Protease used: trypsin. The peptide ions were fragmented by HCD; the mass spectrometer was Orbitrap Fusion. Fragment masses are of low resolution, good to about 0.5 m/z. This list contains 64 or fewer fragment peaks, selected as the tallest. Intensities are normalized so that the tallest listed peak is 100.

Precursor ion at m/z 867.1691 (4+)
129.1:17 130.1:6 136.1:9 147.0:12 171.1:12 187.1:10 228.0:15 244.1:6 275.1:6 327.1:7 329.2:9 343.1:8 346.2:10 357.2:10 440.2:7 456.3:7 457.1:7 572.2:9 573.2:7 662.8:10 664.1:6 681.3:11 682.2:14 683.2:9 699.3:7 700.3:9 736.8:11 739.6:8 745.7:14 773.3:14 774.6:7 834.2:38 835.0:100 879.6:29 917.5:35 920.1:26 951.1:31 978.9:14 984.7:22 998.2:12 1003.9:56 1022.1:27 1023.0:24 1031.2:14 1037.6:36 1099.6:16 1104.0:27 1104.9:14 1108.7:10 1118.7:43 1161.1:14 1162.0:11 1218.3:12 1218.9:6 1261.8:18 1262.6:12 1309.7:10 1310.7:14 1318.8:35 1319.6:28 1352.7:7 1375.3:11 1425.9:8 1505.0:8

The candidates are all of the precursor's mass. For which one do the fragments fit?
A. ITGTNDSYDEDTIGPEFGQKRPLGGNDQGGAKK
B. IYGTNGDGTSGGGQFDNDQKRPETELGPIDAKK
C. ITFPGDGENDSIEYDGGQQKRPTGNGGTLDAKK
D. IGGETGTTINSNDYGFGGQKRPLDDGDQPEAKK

It's D: IGGETGTTINSNDYGFGGQKRPLDDGDQPEAKK.

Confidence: 0.99
Peak annotations: 129.1: y1-18, 136.1: immonium Y, 147.0: y1, 171.1: b2, 228.0: b3, 275.1: y2, 329.2: y3-17 or a4, 346.2: y3, 357.2: b4, 440.2: b5-18, 572.2: y5, 662.8: y18^3+, 699.3: b8-18, 700.3: y6, 774.6: y21^3+, 834.2: b17-18^2+, 879.6: y24^3+, 917.5: y25^3+, 920.1: y17^2+, 951.1: y26^3+, 984.7: y27^3+ or y18-18^2+, 1003.9: y28^3+, 1022.1: y19^2+, 1037.6: y29^3+, 1099.6: y31^3+, 1104.0: y20^2+, 1118.7: y32^3+, 1161.1: y21^2+, 1218.3: y22^2+, 1261.8: y23^2+, 1309.7: y24-18^2+, 1318.8: y24^2+, 1425.9: y26^2+, 1505.0: y28^2+